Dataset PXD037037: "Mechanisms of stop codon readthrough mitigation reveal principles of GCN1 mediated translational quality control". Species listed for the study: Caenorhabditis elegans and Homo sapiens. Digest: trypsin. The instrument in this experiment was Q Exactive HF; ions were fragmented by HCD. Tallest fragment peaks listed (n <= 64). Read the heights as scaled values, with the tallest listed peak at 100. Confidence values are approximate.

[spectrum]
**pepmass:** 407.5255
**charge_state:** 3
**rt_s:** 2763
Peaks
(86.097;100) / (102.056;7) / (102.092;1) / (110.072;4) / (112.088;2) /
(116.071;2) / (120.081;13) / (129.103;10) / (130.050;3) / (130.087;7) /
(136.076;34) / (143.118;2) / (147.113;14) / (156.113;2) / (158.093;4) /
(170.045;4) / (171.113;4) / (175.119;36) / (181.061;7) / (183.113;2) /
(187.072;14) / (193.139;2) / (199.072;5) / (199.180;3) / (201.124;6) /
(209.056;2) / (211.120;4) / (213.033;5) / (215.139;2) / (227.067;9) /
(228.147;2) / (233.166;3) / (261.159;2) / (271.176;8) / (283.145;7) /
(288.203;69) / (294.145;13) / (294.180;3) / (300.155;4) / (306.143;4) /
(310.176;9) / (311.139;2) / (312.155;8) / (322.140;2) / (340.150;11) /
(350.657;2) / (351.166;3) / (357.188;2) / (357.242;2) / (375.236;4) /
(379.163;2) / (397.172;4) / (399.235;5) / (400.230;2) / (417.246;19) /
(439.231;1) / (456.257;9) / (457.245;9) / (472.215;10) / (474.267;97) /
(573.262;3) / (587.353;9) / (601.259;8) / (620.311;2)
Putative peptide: AREDEYFYK
Probability correct: 0.98
Formula: C56H77N13O18
Calculated mass: 1219.5510 Da
Error: +3.0 ppm
Bond coverage: 7 of 8
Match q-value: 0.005
Protein match: ATPase inhibitor mai-2, mitochondrial (mai-2, O44441)
Location: 50-58
Taxon: Caenorhabditis elegans
Specificity: one end was not made by the enzyme
Order not fixed by the main ion series: A1-R2
What each peak is:
102.056 E immonium
112.088 R-NH3 immonium
120.081 F immonium
129.103 y1-H2O
130.087 y1-NH3
136.076 Y immonium
147.113 y1
211.120 b2-NH3
228.147 b2
310.176 y2
357.188 b3
439.231 y3-H2O
457.245 y3
472.215 b4
573.262 a5
601.259 b5
620.311 y4